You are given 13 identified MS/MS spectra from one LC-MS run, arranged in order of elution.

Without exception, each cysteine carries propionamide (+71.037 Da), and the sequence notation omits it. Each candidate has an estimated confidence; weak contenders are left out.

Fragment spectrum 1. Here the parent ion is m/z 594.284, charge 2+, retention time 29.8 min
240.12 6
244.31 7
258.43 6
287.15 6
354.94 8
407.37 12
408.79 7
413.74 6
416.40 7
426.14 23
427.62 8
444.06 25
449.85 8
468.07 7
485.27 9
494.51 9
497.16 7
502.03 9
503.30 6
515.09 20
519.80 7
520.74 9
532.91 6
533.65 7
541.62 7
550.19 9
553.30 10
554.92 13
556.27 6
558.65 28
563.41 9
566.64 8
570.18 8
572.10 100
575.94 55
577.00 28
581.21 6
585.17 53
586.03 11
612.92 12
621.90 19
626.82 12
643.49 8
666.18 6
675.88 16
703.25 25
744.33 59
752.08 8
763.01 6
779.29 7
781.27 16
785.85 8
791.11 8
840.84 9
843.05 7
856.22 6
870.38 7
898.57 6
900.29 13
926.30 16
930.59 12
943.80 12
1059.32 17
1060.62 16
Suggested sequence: ASEGVYSSYPK, 0.99
Modified residues: none
Matched peaks: y_2 +PK = 244.31, y_3 +Y = 407.37, y_5 +SS = 581.21, y_6 +Y = 744.33, y_8 +GV = 900.29, y_10^2 +SE = 558.65, b_5 = 444.06, b_8 +YSS = 781.27, b_5-H2O = 426.14, b_9-H2O = 926.30, precursor-H2O^2 = 585.17

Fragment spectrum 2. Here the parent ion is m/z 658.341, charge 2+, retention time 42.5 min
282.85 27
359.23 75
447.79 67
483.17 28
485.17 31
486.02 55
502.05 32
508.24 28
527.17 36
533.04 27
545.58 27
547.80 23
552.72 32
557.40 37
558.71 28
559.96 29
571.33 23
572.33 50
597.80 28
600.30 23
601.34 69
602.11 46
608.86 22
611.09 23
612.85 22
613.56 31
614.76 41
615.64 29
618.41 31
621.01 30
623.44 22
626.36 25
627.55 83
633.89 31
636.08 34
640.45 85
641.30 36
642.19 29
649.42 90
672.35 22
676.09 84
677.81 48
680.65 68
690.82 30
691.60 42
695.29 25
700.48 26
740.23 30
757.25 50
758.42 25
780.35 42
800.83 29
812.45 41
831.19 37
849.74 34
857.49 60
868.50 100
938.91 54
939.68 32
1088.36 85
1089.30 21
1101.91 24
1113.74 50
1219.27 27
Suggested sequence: NADM(ox)PVLTVRPS, 0.90
Modified residues: oxidation on M4
Matched peaks: y_3 +RPS = 359.23, y_6 +LTV = 672.35, y_8 +PV = 868.50, y_9^2 +M(ox) = 508.24, y_11^2 +AD = 601.34, b_7 = 757.25, b_10 +TVR = 1113.74, b_5-H2O = 527.17, b_6-H2O = 626.36, precursor-H2O^2 = 649.42, b_7 isotope = 758.42

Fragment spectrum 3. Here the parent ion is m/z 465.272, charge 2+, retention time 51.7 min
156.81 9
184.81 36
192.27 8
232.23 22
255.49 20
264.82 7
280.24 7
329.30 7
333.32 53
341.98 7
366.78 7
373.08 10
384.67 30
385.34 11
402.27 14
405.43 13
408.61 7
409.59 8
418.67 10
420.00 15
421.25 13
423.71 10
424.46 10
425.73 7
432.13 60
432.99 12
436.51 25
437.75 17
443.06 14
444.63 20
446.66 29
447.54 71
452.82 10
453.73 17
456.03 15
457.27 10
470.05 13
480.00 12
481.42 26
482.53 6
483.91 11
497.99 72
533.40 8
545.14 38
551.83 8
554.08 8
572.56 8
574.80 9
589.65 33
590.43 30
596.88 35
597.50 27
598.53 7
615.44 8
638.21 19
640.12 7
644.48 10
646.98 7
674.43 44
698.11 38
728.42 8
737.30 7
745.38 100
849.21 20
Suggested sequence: AIAELVTGR, 0.99
Modified residues: none
Matched peaks: y_2 +GR = 232.23, y_3 +T = 333.32, y_4 +V = 432.13, y_5 +L = 545.14, y_6 +E = 674.43, y_7 +A = 745.38, y_7^2 = 373.08, b_2 +AI = 184.81, b_5 +AEL = 497.99, b_7 +VT = 698.11, b_8-H2O = 737.30, precursor-H2O^2 = 456.03, y_4 isotope = 432.99

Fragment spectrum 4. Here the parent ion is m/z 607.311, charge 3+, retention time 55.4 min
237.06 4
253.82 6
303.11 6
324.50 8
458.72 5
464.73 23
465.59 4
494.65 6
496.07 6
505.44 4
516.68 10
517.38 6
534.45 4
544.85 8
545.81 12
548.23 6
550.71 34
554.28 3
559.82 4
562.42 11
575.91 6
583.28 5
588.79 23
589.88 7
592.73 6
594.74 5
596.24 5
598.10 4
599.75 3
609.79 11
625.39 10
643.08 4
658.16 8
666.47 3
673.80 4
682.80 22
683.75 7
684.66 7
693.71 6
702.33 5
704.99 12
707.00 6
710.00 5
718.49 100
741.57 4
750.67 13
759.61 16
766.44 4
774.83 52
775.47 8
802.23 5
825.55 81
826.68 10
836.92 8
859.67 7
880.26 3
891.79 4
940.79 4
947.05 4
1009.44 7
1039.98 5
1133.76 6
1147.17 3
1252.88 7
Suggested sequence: GITIATSHVEYETDKR, 0.99
Modified residues: none
Matched peaks: y_2 +KR = 303.11, y_9^2 = 588.79, y_11^2 +TS = 682.80, y_12^2 +A = 718.49, y_13^2 +I = 774.83, y_14^2 +T = 825.55, y_14^3 = 550.71, b_10 = 1009.44, b_10^2 = 505.44, b_14^2 = 759.61, b_14-H2O^2 = 750.67

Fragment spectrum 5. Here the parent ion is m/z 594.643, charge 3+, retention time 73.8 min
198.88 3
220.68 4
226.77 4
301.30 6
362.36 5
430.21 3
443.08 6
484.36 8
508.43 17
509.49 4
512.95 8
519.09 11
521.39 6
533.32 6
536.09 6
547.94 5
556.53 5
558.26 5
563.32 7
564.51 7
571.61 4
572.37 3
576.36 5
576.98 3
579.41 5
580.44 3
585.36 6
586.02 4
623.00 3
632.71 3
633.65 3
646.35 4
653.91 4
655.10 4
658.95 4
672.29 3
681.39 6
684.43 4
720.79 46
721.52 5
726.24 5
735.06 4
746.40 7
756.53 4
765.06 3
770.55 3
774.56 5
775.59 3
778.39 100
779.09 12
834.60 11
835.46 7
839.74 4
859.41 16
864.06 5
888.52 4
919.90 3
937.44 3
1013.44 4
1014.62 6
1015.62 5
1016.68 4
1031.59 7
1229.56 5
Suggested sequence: ILDPNVVGEEHYAVAR, 0.99
Modified residues: none
Matched peaks: y_5 = 579.41, y_9 = 1031.59, y_11 +VV = 1229.56, y_13^2 +PN = 720.79, y_14^2 +D = 778.39, y_15^2 +L = 834.60, b_9 = 937.44

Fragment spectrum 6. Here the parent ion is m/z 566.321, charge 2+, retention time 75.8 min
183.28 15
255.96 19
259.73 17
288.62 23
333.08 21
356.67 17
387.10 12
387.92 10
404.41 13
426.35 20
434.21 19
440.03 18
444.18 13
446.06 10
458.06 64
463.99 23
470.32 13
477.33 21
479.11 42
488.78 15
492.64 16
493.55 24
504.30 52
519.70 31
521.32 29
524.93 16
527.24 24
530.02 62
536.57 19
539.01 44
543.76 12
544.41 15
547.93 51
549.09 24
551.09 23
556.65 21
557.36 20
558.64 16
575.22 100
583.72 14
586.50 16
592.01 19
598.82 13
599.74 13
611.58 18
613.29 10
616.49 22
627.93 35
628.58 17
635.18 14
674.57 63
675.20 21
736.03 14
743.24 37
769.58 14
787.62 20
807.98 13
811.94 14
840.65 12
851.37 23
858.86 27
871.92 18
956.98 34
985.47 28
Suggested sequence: SSVALVADTLR, 0.99
Modified residues: none
Matched peaks: y_4 = 504.30, y_5 +A = 575.22, y_6 +V = 674.57, y_7 +L = 787.62, y_9^2 +VA = 479.11, b_5 = 458.06, b_8 +VAD = 743.24, b_3-H2O = 255.96

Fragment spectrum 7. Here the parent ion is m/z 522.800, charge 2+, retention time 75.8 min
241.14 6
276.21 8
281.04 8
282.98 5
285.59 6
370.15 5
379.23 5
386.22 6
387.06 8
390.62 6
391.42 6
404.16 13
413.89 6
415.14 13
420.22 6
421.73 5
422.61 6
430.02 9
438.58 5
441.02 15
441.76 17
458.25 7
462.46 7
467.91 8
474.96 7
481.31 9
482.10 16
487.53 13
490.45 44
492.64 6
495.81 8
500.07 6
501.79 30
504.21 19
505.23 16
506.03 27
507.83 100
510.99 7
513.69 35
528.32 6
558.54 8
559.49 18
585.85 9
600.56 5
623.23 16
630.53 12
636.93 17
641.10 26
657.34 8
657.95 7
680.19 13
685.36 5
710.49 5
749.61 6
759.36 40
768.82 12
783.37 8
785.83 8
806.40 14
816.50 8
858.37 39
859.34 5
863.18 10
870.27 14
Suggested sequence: SVVELLQEK, 0.98
Modified residues: none
Matched peaks: y_2 +EK = 276.21, y_3 +Q = 404.16, y_6 +ELL = 759.36, y_7 +V = 858.37, b_4 = 415.14, b_5 +L = 528.32, y_3-H2O = 386.22, b_6-H2O = 623.23, precursor-H2O^2 = 513.69, y_7 isotope = 859.34

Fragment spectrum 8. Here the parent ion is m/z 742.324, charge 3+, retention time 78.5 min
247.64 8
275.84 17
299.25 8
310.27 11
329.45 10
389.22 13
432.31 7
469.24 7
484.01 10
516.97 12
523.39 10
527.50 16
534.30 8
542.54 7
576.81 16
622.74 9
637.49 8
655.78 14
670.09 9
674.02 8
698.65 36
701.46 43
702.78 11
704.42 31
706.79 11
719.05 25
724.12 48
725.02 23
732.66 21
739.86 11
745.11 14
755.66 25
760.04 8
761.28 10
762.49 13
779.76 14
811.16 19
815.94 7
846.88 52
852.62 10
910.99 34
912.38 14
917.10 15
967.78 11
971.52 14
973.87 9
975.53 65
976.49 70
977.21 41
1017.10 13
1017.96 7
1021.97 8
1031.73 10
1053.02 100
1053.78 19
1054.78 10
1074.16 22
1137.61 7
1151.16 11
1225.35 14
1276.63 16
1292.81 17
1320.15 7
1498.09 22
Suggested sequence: CTEECPFGALDDDEKGTPR, 0.90
Modified residues: only the fixed ones
Matched peaks: y_9^2 = 516.97, y_12^2 +GAL = 637.49, y_15^2 +CPF = 846.88, y_16^2 +E = 910.99, y_17^2 +E = 975.53, b_4 = 534.30, b_17^2 = 977.21, b_18-H2O^2 or y_18-H2O^2 = 1017.10

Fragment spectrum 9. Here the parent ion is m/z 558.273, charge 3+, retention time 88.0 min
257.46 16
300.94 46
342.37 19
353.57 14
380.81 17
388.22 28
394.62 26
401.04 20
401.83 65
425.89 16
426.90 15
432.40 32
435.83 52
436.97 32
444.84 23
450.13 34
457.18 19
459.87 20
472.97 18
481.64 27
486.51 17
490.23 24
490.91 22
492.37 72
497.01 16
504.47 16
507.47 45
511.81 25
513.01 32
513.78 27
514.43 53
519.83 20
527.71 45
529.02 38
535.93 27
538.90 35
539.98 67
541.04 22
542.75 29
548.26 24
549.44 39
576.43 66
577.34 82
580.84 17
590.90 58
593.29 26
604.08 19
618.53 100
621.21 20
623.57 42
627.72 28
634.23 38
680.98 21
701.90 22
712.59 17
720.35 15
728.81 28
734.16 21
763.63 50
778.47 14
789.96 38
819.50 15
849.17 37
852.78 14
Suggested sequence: QCANLQAAIADAEQR, 0.90
Modified residues: only the fixed ones
Matched peaks: y_3 +EQR = 432.40, y_7^2 = 401.83, y_9^2 +AA = 472.97, y_11^2 +LQ = 593.29, b_7^2 = 401.04, b_12^2 = 621.21

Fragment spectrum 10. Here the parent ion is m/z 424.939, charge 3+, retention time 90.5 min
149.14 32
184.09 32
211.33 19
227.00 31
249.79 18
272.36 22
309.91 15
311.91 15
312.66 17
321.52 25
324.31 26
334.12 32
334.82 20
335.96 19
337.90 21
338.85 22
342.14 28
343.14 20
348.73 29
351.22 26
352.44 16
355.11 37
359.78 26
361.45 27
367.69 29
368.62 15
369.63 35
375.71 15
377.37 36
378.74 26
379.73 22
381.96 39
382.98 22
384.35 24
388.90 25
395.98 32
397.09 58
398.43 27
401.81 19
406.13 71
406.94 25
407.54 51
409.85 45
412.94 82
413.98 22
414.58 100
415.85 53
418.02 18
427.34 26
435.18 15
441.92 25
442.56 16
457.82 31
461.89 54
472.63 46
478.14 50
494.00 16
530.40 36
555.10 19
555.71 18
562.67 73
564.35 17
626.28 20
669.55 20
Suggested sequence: LHPSVIALVPVK, 0.90
Modified residues: none
Matched peaks: y_6 = 626.28, b_4 = 435.18, b_6^2 +VI = 324.31, b_7^2 +A = 359.78

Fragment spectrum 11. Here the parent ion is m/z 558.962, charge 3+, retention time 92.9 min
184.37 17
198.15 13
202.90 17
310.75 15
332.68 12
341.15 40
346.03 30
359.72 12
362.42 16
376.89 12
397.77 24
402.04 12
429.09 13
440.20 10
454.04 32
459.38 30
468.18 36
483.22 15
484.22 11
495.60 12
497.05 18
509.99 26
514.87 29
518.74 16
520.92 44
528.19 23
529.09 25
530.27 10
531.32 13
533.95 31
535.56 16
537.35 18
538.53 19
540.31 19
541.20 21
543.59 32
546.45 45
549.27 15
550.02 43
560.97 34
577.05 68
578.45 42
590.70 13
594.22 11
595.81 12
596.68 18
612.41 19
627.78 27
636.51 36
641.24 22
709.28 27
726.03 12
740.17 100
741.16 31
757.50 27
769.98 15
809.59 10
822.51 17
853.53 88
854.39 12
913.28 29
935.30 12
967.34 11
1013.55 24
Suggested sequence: DSGKHALIIYDDLSK, 0.90
Modified residues: none
Matched peaks: y_5 = 577.05, y_6 +Y = 740.17, y_7 +I = 853.53, y_9^2 +LI = 540.31, y_14^3 = 520.92, b_2 +DS = 202.90, b_7 = 709.28, b_8 +I = 822.51, b_9 +I = 935.30, b_9^2 = 468.18, b_10^2 +Y = 550.02, b_7-H2O^2 = 346.03, b_9-H2O^2 = 459.38, y_6 isotope = 741.16, y_7 isotope = 854.39

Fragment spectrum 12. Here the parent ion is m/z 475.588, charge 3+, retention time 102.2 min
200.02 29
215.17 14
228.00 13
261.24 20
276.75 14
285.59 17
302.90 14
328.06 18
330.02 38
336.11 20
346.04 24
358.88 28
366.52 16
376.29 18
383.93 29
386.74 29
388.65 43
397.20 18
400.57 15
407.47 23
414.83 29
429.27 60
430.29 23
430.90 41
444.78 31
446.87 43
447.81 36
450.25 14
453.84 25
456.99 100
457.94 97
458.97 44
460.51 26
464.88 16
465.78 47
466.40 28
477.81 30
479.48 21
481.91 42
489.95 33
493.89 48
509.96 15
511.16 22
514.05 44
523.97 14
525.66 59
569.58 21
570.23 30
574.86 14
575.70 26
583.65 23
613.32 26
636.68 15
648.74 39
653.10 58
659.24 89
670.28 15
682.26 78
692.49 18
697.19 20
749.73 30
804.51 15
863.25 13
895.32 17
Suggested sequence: HSGELEIYHVLK, 0.85
Modified residues: none
Matched peaks: y_5 = 659.24, y_6^2 +I = 386.74, b_6 = 653.10, b_7^2 +I = 383.93, b_10^2 +YHV = 583.65

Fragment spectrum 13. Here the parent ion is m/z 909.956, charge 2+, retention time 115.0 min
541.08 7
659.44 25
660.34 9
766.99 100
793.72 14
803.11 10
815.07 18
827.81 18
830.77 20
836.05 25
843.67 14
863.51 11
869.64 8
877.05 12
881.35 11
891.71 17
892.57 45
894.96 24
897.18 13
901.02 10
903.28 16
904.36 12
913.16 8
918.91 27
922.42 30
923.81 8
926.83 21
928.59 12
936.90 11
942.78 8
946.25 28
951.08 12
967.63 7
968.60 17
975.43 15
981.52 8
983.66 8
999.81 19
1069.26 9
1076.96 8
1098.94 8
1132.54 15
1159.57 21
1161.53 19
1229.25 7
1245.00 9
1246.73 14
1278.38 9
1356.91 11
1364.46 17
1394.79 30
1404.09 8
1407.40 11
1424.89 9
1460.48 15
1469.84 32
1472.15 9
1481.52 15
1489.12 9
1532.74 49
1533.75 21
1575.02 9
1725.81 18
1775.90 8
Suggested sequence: TGQPAGFDVDSLNWIAK, 0.90
Modified residues: none
Matched peaks: y_8 = 946.25, y_12 = 1364.46, y_14 +PA = 1532.74, y_14^2 = 766.99, y_15^2 +Q = 830.77, b_7 = 659.44, precursor-H2O^2 = 901.02, b_7 isotope = 660.34, y_14 isotope = 1533.75

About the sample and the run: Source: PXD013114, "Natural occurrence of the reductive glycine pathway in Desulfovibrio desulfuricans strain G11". Biological source: Desulfovibrio falkowii. Cell pellets sonicated; 10 µg protein on C18 Empore stage-tip, DTT reduction, alkylation, on-tip trypsin digestion; nanoLC (Magic C18AQ) with LTQ-Orbitrap XL, label-free. Recorded for this sample: strain: G11 (DSM 7057); material: cells; medium: heterotrophic (acetate/H2/CO2/sulphate); time: late exponential phase. Digestion: trypsin. The fragmentation method was CID. Fragments were measured at unit resolution, so match them within 0.5 m/z.